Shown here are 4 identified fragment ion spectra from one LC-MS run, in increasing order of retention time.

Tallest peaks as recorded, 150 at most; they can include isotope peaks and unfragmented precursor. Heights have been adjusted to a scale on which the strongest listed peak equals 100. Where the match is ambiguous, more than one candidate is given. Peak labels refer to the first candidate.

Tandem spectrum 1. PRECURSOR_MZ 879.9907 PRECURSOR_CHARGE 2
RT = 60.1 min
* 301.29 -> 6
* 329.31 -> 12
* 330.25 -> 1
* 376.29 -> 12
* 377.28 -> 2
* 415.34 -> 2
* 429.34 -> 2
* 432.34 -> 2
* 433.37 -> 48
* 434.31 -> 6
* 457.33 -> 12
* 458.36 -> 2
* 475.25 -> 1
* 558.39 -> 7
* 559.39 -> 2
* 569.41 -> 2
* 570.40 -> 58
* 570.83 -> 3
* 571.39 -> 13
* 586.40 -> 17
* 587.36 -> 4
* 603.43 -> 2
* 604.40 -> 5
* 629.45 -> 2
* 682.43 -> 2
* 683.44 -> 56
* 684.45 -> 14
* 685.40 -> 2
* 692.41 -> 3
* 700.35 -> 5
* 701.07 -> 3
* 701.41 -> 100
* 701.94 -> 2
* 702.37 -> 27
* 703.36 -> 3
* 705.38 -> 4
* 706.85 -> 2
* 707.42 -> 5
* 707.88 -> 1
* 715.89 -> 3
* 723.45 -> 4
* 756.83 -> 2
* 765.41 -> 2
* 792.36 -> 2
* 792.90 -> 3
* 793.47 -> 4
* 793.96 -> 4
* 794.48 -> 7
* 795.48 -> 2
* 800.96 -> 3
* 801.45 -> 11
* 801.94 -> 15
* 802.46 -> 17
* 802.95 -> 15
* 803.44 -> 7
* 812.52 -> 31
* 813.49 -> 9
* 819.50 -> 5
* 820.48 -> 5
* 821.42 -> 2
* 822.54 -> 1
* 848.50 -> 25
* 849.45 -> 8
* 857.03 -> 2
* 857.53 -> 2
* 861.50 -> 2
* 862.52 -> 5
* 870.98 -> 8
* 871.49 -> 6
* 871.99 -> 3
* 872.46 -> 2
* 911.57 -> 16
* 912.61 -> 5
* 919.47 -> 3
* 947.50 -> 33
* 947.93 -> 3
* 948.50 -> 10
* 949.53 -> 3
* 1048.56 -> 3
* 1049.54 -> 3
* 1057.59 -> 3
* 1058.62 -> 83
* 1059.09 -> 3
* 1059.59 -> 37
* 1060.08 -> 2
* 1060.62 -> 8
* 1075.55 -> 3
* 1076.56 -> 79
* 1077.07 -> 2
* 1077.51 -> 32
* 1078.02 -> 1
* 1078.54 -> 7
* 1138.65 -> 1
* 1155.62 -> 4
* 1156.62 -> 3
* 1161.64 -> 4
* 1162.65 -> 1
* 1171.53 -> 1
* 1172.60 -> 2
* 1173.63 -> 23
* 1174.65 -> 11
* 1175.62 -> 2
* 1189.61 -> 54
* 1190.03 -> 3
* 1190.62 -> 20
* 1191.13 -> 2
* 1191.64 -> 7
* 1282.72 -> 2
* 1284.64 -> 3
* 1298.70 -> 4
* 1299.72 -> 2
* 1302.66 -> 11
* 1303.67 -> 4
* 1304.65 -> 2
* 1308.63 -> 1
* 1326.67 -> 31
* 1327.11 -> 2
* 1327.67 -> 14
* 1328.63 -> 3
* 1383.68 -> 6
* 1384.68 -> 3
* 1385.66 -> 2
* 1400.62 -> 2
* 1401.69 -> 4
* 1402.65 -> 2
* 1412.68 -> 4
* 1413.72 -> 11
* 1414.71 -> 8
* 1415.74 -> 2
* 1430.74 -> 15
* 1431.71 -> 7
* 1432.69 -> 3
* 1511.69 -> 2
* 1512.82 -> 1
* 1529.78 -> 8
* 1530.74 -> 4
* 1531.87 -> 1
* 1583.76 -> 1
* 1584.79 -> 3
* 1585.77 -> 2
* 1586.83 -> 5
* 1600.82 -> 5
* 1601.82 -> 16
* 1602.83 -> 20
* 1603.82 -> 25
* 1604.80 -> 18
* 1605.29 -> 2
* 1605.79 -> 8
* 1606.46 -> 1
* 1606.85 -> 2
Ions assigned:
376.29,y1
433.37,y2
570.40,y3
683.44,y4
812.52,y5
911.57,y6
1058.62,y7
1173.63,y8
1302.66,y9
1430.74,y10
715.89,y10^2
329.31,b1
457.33,b2
586.40,b3
701.41,b4
848.50,b5
947.50,b6
1076.56,b7
1189.61,b8
1326.67,b9
1383.68,b10
794.48,y5-H2O
1155.62,y8-H2O
1284.64,y9-H2O
1412.68,y10-H2O
1413.72,y10-NH3
569.41,b3-NH3
301.29,a1
429.34,a2
558.39,a3
919.47,a6
1048.56,a7
1161.64,a8
1298.70,a9
377.28,y1 isotope
434.31,y2 isotope
458.36,b2 isotope
684.45,y4 isotope
813.49,y5 isotope
849.45,b5 isotope
912.61,y6 isotope
1174.65,y8 isotope
1303.67,y9 isotope
1384.68,b10 isotope
1414.71,y10-NH3 isotope
1431.71,y10 isotope
Hits:
  (tmt)-VQEDFVEIHGK(tmt) 0.99
Mods: a TMT 6/10/11-plex tag on the N-terminus and a TMT 6/10/11-plex tag on K11 | Molecular formula: C74[13C]8H129N17[15N]2O23 | Calculated monoisotopic mass: 1757.9718 Da | Bond coverage: 10 of 10 | Precursor neutral mass: 1757.967 Da | Stretches of unproven order: none

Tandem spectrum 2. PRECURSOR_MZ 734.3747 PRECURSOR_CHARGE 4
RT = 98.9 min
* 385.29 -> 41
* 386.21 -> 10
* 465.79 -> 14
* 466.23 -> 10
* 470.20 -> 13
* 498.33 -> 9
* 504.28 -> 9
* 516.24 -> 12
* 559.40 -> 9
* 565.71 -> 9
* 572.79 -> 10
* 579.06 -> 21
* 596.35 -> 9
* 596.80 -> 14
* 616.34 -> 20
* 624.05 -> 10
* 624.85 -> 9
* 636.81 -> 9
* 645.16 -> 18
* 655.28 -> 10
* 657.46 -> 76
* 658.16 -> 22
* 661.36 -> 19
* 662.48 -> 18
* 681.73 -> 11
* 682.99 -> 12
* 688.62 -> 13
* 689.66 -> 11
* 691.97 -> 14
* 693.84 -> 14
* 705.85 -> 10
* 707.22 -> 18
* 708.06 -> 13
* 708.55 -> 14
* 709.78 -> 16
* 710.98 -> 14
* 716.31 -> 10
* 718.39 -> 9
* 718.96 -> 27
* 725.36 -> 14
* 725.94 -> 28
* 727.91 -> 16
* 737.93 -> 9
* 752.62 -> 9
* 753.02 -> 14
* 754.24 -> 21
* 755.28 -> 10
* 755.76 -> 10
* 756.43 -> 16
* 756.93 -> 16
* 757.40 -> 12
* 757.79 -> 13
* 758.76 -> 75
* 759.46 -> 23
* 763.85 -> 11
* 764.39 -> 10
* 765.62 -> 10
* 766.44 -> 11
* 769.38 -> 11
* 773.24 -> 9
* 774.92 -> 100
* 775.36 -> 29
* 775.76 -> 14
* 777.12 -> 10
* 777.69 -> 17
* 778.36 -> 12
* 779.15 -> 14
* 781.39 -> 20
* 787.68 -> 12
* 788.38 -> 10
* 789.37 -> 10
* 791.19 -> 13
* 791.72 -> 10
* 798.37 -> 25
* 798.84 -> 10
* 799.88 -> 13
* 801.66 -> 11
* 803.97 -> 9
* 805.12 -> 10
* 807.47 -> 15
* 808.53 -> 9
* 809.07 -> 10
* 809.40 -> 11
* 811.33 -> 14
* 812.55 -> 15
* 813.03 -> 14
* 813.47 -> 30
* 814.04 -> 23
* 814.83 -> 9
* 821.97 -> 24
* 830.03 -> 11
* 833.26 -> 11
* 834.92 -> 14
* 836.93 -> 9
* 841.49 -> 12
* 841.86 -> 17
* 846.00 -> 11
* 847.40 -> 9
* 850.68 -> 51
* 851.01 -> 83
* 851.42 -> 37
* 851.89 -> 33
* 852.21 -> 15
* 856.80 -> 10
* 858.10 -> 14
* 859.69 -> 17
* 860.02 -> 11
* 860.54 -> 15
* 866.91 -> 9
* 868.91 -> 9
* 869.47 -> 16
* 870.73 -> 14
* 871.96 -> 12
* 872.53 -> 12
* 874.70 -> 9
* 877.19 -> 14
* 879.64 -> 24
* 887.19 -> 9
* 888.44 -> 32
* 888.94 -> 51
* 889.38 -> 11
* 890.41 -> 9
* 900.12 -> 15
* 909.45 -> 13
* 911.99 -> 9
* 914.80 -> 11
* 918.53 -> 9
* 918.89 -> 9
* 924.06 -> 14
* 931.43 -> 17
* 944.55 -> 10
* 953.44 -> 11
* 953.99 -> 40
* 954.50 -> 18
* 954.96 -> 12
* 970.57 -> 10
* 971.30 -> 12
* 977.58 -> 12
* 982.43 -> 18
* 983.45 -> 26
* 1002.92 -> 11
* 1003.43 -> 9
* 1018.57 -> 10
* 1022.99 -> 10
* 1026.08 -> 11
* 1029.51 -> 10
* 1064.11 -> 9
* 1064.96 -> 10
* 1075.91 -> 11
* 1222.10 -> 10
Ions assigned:
385.29,y3
498.33,y4
661.36,y5
386.21,y3 isotope
Hits:
  (tmt)-VEGGTWAVYERPNFAGYM(ox)YILPR 0.90
Mods: a TMT 6/10/11-plex tag on the N-terminus and oxidation on M18 | Molecular formula: C134[13C]4H201N32[15N]O36S | Calculated monoisotopic mass: 2933.4737 Da | Bond coverage: 3 of 22 | Precursor neutral mass: 2933.470 Da | Stretches of unproven order: V1-M18, L21-R23

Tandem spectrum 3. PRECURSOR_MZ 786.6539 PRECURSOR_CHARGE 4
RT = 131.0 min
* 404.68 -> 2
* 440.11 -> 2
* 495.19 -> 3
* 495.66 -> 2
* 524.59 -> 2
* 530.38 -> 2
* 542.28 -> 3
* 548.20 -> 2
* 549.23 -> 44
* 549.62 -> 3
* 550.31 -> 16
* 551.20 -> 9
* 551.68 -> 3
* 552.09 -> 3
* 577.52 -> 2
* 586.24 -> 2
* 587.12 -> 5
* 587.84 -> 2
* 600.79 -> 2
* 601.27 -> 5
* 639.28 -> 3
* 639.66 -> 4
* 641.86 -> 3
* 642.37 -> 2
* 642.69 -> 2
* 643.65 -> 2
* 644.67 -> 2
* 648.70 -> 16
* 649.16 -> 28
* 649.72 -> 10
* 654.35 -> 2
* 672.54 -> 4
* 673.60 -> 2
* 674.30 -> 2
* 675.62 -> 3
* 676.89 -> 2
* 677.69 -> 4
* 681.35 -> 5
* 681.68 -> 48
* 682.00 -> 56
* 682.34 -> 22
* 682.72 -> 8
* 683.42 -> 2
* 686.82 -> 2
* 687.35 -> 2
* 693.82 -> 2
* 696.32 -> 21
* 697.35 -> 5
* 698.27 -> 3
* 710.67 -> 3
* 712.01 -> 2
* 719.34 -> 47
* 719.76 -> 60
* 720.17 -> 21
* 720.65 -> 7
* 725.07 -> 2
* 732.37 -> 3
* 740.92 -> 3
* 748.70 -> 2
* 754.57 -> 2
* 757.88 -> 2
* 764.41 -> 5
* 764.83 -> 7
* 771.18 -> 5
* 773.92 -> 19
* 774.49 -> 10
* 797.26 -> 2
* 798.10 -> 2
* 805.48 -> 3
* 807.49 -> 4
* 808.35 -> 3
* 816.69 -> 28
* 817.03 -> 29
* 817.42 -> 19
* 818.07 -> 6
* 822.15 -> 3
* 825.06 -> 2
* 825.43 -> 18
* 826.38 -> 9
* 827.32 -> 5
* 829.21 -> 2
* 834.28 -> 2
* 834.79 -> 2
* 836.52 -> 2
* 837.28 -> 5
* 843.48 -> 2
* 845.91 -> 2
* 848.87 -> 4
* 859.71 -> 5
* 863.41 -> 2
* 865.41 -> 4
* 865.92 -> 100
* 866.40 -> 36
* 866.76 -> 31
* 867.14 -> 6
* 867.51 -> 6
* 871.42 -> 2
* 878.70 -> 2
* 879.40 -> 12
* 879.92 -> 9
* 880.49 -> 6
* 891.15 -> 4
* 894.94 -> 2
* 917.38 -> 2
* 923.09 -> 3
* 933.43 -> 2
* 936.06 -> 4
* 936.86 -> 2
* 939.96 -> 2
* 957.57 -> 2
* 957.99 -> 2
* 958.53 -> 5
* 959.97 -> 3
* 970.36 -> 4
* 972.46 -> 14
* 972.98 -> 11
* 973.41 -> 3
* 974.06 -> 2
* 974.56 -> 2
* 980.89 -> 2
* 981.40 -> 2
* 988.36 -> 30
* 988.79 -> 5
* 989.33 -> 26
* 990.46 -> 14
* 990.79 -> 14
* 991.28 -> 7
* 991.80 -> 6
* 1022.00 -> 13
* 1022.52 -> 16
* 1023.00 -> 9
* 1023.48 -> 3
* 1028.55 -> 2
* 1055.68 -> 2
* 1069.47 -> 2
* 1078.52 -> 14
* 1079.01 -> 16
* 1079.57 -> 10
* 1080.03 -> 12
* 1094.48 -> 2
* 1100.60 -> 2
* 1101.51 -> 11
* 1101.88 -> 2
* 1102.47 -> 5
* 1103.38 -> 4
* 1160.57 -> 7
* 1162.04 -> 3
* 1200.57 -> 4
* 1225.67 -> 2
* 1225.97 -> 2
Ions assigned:
549.23,y4
696.32,y5
825.43,y6
988.36,y7
1101.51,y8
1200.57,y9
836.52,b5
879.40,b13^2
972.46,b14^2
1022.52,b15^2
682.00,b15^3
1079.01,b16^2
719.76,b16^3
773.92,b17^3
817.03,b18^3
865.92,b19^3
990.79,b22^3
682.34,b4-NH3
697.35,y5 isotope
826.38,y6 isotope
Hits:
  (tmt)-LNELHSLHVLEGWWVLYEM(ox)PNYR 0.99
Mods: a TMT 6/10/11-plex tag on the N-terminus and oxidation on M19 | Molecular formula: C144[13C]4H216N35[15N]O38S | Calculated monoisotopic mass: 3142.5902 Da | Bond coverage: 9 of 22 | Precursor neutral mass: 3142.586 Da | Stretches of unproven order: L1-H5, S6-W13, P20-Y22

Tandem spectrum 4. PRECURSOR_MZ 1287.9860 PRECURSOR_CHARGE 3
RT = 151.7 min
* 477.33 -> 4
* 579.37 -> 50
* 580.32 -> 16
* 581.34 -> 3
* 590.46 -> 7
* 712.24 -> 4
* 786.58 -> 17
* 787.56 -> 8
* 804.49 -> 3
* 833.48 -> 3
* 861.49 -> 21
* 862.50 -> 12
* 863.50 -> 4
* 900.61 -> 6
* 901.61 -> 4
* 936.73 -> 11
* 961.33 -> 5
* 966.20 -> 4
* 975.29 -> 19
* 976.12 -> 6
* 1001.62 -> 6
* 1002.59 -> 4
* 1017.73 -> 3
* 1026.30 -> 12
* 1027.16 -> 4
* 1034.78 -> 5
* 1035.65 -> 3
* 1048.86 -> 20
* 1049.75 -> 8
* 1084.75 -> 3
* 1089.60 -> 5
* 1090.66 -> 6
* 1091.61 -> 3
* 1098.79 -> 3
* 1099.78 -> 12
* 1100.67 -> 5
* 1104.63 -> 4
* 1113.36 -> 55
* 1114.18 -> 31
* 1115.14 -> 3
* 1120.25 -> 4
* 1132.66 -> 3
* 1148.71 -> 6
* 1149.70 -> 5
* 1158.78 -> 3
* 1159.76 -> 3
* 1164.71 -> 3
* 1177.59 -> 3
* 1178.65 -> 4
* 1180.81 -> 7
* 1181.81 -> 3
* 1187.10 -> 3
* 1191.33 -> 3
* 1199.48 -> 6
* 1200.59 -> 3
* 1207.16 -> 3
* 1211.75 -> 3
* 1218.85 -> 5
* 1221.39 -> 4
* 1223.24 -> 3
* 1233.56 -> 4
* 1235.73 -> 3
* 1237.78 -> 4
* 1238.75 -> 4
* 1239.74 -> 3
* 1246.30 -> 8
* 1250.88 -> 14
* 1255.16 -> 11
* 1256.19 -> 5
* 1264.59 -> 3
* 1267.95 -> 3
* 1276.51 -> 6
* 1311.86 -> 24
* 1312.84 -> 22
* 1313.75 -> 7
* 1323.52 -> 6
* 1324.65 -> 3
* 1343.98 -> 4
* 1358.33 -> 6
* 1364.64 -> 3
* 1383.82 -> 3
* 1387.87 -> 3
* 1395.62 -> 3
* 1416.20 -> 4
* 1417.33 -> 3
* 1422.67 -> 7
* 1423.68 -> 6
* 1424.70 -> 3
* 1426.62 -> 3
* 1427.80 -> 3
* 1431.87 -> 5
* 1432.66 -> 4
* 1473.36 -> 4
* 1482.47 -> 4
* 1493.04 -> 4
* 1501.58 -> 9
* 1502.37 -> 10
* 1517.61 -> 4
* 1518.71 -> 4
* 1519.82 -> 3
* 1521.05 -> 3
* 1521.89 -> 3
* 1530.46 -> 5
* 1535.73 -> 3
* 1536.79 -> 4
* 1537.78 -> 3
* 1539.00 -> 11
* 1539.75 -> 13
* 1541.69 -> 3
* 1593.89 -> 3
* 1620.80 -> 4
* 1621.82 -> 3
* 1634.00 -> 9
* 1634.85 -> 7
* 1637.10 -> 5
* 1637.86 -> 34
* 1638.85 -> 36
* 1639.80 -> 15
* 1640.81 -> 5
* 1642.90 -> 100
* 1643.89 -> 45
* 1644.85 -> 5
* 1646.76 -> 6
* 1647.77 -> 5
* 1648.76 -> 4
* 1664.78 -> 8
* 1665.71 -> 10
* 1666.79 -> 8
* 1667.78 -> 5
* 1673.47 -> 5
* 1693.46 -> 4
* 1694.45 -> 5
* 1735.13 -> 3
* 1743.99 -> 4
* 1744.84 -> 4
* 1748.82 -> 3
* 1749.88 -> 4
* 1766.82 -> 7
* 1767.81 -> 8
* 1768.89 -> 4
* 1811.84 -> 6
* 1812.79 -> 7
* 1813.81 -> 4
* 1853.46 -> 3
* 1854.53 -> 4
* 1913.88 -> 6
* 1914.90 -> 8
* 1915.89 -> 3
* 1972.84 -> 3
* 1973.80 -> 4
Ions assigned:
477.33,y2
590.46,y3
786.58,y5
900.61,y6
1001.62,y7
1148.71,y8
1311.86,y9
1637.86,y12
1026.30,y15^2
1099.78,y16^2
1501.58,y23^2
1593.89,y25^2
579.37,b3
861.49,b6
1089.60,b8
1535.73,b12
1664.78,b13
1811.84,b14
975.29,b15^2
1048.86,b16^2
1113.36,b17^2
1539.00,b24^2
580.32,b3 isotope
787.56,y5 isotope
862.50,b6 isotope
901.61,y6 isotope
1002.59,y7 isotope
1149.70,y8 isotope
1312.84,y9 isotope
1638.85,y12 isotope
1665.71,b13 isotope
1812.79,b14 isotope
Hits:
  (tmt)-FSDPGQPMSFVLEFHFEPNDYFTNPVLTK(tmt) 0.90
Mods: a TMT 6/10/11-plex tag on the N-terminus and a TMT 6/10/11-plex tag on K29 | Molecular formula: C176[13C]8H263N37[15N]2O50S | Calculated monoisotopic mass: 3860.9166 Da | Bond coverage: 17 of 28 | Precursor neutral mass: 3860.936 Da | Stretches of unproven order: F1-D3, G5-Q6, P7-M8, S9-L12, P18-D20, P25-V26, T28-K29

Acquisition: The study's record names Homo sapiens and Bos taurus. Sample details: material: eye lens; extract: tryptic peptides, high-pH reversed-phase fraction; fraction: 4. The protease used was trypsin. The instrument in this experiment was Orbitrap Fusion Lumos; ions were fragmented by CID. The fragment scans are low resolution (about ±0.5 m/z).